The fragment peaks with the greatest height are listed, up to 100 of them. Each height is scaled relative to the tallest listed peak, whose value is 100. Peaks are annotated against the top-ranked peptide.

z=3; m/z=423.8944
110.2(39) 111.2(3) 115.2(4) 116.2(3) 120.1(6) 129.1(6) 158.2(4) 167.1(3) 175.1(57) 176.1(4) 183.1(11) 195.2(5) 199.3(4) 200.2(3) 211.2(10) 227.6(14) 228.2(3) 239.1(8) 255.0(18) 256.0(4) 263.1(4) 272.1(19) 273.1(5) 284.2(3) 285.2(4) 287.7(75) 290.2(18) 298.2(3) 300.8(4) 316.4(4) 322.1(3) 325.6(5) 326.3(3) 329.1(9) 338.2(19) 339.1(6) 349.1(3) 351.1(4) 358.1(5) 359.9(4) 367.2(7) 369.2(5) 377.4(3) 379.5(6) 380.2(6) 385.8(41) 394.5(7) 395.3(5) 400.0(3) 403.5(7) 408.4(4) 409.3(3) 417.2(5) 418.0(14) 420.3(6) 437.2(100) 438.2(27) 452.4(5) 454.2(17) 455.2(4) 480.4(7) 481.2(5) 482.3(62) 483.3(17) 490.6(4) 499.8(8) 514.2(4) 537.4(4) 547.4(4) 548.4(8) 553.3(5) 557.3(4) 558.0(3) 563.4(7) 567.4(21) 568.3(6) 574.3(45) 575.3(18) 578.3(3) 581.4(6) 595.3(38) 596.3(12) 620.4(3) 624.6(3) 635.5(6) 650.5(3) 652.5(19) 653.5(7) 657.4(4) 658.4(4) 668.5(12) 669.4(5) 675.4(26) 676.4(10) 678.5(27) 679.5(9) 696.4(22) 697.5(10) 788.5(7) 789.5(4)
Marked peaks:
m/z 110.2: imm(H)
m/z 120.1: imm(F)
m/z 175.1: y1
m/z 255.0: b2-NH3
m/z 272.1: b2
m/z 287.7: y4^2
m/z 290.2: y2
m/z 338.2: y5^2
m/z 369.2: b3
m/z 385.8: y9^3 or y6-H2O^2
m/z 418.0: precursor-H2O^3
m/z 437.2: y3
m/z 438.2: y3 13C
m/z 482.3: b4
m/z 483.3: b4 13C
m/z 548.4: b9^2
m/z 574.3: y4
m/z 575.3: y4 13C
m/z 595.3: b5
m/z 596.3: b5 13C
m/z 675.4: y5
m/z 676.4: y5 13C
m/z 696.4: b6
m/z 697.5: b6 13C
m/z 788.5: y6
m/z 789.5: y6 13C
Peptide call: DRPLLTHFDR
Confidence: high
Mods: none | Formula: C56H88N18O16 | Monoisotopic mass: 1268.6626 Da | Mass error: -0.9 ppm | Backbone bonds with an ion: 8 of 9 | Residues whose order the peaks leave open: D1-R2

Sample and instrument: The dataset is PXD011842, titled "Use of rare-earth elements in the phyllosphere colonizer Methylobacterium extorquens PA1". Source species: Methylorubrum extorquens PA1. Experimental condition: strain: PA1; material: bacterial cells; setting: in planta (Arabidopsis thaliana phyllosphere). The protease here was trypsin. Peptides were fragmented with HCD and the spectra were recorded on Orbitrap Fusion. The fragment scans are low resolution (about ±0.5 m/z).